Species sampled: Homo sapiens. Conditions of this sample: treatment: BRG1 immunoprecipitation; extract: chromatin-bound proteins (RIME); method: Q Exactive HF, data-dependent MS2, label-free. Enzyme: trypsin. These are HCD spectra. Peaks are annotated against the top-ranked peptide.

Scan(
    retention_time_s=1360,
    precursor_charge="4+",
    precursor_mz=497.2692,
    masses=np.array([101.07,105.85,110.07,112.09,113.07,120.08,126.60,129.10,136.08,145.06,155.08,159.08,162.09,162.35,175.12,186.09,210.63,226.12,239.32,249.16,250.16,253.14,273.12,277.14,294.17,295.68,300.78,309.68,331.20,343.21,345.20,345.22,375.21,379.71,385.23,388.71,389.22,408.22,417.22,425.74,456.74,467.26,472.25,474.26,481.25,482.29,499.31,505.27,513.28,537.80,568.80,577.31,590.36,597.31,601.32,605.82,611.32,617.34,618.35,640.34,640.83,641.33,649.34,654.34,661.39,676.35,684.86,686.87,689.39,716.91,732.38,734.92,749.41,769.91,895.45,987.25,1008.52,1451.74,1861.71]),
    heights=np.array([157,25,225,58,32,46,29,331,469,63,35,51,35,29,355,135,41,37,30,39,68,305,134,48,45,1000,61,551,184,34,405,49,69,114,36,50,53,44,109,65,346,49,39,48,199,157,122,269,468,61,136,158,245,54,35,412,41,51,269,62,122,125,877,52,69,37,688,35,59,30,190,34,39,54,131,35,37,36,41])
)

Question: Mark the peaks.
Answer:
- 649.34: y11 2+
- 684.86: y12 2+
- 309.68: b6 2+
- 136.08: immonium Y
- 513.28: y8 2+
- 605.82: y10 2+
- 345.20: b7 2+
- 175.12: y1
- 456.74: y7 2+
- 253.14: b5 2+
- 618.35: b6
- 505.27: b5
- 590.36: a6
- 110.07: immonium H
- 481.25: b10 2+
- 732.38: y6-NH3
- 577.31: y9 2+
- 101.07: immonium Q
- 482.29: y4-NH3
- 568.80: y9-NH3 2+
- 186.09: int. GQ
- 273.12: int. SGQ
- 895.45: y7-NH3
- 641.33: y11-NH3 2+ iso1
- 640.83: y11-NH3 2+
- 499.31: y4
- 379.71: b8-H2O 2+
- 417.22: b9 2+
- 375.21: y6 2+
- 661.39: a7
- 250.16: y4 2+
- 145.06: int. SG
- 640.34: y11-H2O 2+
- 537.80: b11 2+
- 689.39: b7
- 112.09: immonium R-NH3
- 769.91: y14 2+
- 597.31: y10-NH3 2+
- 654.34: b13-NH3 2+
- 159.08: int. AS
- 388.71: b8 2+
- 277.14: b2-NH3
- 294.17: b2
- 408.22: b9-H2O 2+
- 472.25: b10-H2O 2+
- 749.41: y6
- 385.23: y3-NH3
- 155.08: int. GP
- 601.32: b6-NH3

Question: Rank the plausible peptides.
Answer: HRGPGLASGQLYSYPARR 0.99

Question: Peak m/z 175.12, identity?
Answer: Peak m/z 175.12 -> y1: the last residue (R), charge 1+.

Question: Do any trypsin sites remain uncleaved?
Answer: The peptide has 2, after R2 and R17.